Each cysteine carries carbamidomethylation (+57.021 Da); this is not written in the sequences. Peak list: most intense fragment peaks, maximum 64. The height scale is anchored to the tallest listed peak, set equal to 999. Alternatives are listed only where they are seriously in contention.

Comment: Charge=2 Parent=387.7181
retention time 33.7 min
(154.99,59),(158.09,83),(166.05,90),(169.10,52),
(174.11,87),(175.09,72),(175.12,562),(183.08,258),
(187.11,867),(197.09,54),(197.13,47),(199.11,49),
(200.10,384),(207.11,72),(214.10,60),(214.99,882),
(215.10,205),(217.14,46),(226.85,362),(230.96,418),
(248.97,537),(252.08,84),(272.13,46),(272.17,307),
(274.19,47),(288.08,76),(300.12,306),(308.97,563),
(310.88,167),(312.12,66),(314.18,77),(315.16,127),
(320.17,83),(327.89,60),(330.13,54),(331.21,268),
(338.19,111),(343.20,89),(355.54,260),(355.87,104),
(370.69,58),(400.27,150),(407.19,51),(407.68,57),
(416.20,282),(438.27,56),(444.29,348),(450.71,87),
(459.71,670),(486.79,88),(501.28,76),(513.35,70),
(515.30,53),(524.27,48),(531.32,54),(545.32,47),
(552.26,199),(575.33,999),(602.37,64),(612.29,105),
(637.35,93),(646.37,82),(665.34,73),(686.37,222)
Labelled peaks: y(1)+ = 175.12, y(2)+ = 274.19, y(3)+ = 331.21, y(4)+ = 444.29, y(5)+ = 575.33, b(2)+ = 200.10, y(1)-NH3+ = 158.09, y(3)-NH3+ = 314.18, y(6)-NH3+ = 686.37, b(2)-NH3+ = 183.08
Candidate: AQMIGVR
Reliability: 0.99
Other candidates: none found
Theoretical neutral mass: 773.4218 Da; Precursor mass error: -0.2 ppm; Matched intensity: 27%; Bonds covered: 5 of 6; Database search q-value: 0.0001; Organism: Escherichia coli; Neutral mass: 773.422 Da; Order not fixed by the main ion series: A1-Q2

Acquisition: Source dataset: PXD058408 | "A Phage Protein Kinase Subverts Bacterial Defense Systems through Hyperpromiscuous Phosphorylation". Taxonomy: Escherichia coli. Recorded for this sample: material: cells. Proteins were cut into peptides with trypsin. Fragmentation: HCD.